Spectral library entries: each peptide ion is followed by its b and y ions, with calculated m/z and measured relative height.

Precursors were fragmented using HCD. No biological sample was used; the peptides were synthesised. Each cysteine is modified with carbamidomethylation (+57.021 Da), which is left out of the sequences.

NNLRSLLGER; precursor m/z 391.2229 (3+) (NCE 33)
175.12 (65) y1
181.10 (3) y3++
229.09 (3) b2
237.64 (4) y4++
249.64 (2) b4++
294.18 (4) y5++
304.16 (7) y2
361.18 (100) y3
415.75 (9) y7++
472.29 (28) y8++
474.27 (61) y4
498.28 (7) b4
529.31 (29) y9++
585.31 (8) b5
587.35 (5) y5
674.38 (9) y6
698.39 (7) b6

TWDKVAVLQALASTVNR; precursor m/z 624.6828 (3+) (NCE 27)
175.12 (2) y1
288.13 (14) b2
289.16 (4) y2
380.72 (3) y7++
388.23 (12) y3
400.72 (3) b7++
403.16 (2) b3
416.24 (2) y8++
457.26 (7) b8++
480.27 (2) y9++
489.28 (17) y4
521.29 (38) b9++
556.81 (55) b10++
576.31 (72) y5
613.35 (9) b11++
630.32 (6) b5
647.35 (100) y6
648.87 (4) b12++
701.36 (9) b6
760.43 (45) y7
792.96 (6) y15++
800.43 (22) b7
831.47 (37) y8
913.51 (17) b8
959.53 (9) y9
1041.57 (6) b9
1112.61 (20) b10

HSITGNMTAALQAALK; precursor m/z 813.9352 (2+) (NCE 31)
147.11 (24) y1
225.10 (100) b2
260.20 (29) y2
331.23 (19) y3
338.18 (34) b3
402.27 (19) y4
439.23 (12) b4
457.21 (3) b9++
492.73 (25) b10++
496.25 (3) b5
530.33 (15) y5
549.27 (24) b11++
610.29 (11) b6
613.30 (8) b12++
643.41 (15) y6
648.82 (32) b13++
714.45 (14) y7
741.33 (10) b7
785.49 (10) y8
842.38 (7) b8
886.54 (22) y9
913.42 (11) b9
984.46 (34) b10
1017.58 (12) y10
1097.54 (17) b11
1131.62 (9) y11
1188.64 (34) y12
1225.60 (3) b12
1289.69 (51) y13
1296.64 (9) b13
1367.67 (14) b14
1402.77 (37) y14
1480.76 (10) b15
1489.80 (20) y15

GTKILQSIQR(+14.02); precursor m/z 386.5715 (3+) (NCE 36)
159.08 (9) b2
189.13 (60) y1
215.64 (2) y3++
287.17 (15) b3
317.19 (100) y2
400.26 (57) b4
430.28 (28) y3
513.34 (17) b5
517.31 (78) y4
645.37 (8) y5
758.45 (7) y6

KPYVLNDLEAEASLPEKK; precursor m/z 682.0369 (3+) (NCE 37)
147.11 (7) y1
226.15 (9) b2
251.16 (2) y4++
275.21 (33) y2
358.21 (1) b6++
386.73 (3) y7++
389.22 (8) b3
404.25 (4) y3
415.72 (8) b7++
486.77 (2) y9++
488.29 (20) b4
501.30 (100) y4
536.79 (3) b9++
551.29 (1) y10++
572.31 (1) b10++
601.37 (16) b5
614.39 (11) y5
701.42 (23) y6
715.41 (8) b6
772.46 (29) y7
830.44 (63) b7
901.50 (16) y8
943.52 (19) b8
972.54 (19) y9
1072.57 (15) b9
1101.58 (8) y10
1143.60 (7) b10
1214.66 (1) y11
1272.65 (1) b11

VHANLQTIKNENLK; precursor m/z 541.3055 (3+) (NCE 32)
147.11 (28) y1
237.13 (70) b2
260.20 (8) y2
308.17 (12) b3
332.18 (1) b6++
373.21 (10) y6++
374.24 (4) y3
422.21 (10) b4
429.76 (3) y7++
480.28 (3) y8++
503.28 (9) y4
535.30 (28) b5
544.31 (3) y9++
600.85 (11) y10++
617.33 (29) y5
624.84 (6) b11++
657.87 (16) y11++
663.36 (14) b6
681.86 (3) b12++
693.39 (100) y12++
745.42 (41) y6
761.92 (9) y13++
764.40 (9) b7
858.50 (14) y7
877.49 (3) b8
959.55 (26) y8
1087.61 (9) y9

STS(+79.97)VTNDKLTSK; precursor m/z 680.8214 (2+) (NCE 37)
147.11 (39) y1
189.09 (29) b2
234.14 (58) y2
335.19 (48) y3
356.09 (8) b3
403.22 (5) y7++
448.28 (28) y4
453.75 (10) y8++
503.28 (4) y9++
576.37 (35) y5
691.40 (23) y6
805.44 (42) y7
906.49 (100) y8
1005.56 (53) y9

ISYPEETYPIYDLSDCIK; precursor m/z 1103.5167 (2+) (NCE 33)
147.11 (2) y1
201.12 (3) b2
260.20 (2) y2
364.19 (1) b3
420.23 (9) y3
461.24 (1) b4
535.25 (6) y4
612.30 (2) y10++
622.29 (14) y5
693.83 (1) y11++
735.37 (17) y6
850.40 (13) y7
873.40 (2) y14++
921.93 (7) y15++
1003.46 (5) y16++
1013.46 (18) y8
1126.54 (5) y9
1223.60 (100) y10
1386.66 (17) y11
1487.71 (11) y12
1616.75 (4) y13
1745.79 (1) y14
1842.85 (3) y15

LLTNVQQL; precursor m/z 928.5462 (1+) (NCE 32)
132.10 (12) y1
227.18 (67) b2
260.16 (41) y2
328.22 (29) b3
388.22 (33) y3
442.27 (58) b4
487.29 (11) y4
541.33 (100) b5
669.39 (27) b6
797.45 (12) b7

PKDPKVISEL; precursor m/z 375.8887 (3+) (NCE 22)
132.10 (45) y1
226.15 (10) b2
333.20 (3) b6++
341.18 (27) b3
348.18 (1) y3
389.74 (14) b7++
393.24 (13) y7++
433.26 (21) b8++
497.78 (100) b9++
665.40 (3) b6
778.48 (4) b7

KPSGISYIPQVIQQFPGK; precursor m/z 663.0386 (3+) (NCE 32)
147.11 (5) y1
204.13 (9) y2
226.15 (3) b2
242.15 (5) b5++
301.19 (67) y3
313.19 (1) b3
352.69 (1) y6++
367.20 (2) b7++
370.21 (8) b4
409.23 (3) y7++
448.26 (21) y4
472.27 (3) b9++
483.29 (8) b5
522.80 (2) y9++
536.30 (4) b10++
570.32 (9) b6
571.32 (57) y10++
576.31 (13) y5
585.83 (5) b11++
704.37 (25) y6
706.40 (3) b13++
733.39 (67) b7
752.91 (1) y13++
817.46 (42) y7
846.47 (100) b8
916.53 (34) y8
943.52 (1) b9
1044.58 (7) y9
1071.58 (14) b10
1141.64 (27) y10
1170.65 (7) b11
1283.74 (2) b12

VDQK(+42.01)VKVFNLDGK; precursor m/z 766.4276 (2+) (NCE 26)
147.11 (5) y1
204.13 (49) y2
319.16 (22) y3
343.16 (7) b3
432.25 (8) y4
513.27 (37) b4
546.29 (15) y5
612.34 (24) b5
659.38 (100) y11++
693.36 (22) y6
716.89 (23) y12++
792.43 (21) y7
839.50 (19) b7
920.52 (51) y8
986.57 (9) b8
1019.59 (30) y9
1189.69 (7) y10
1328.72 (39) b11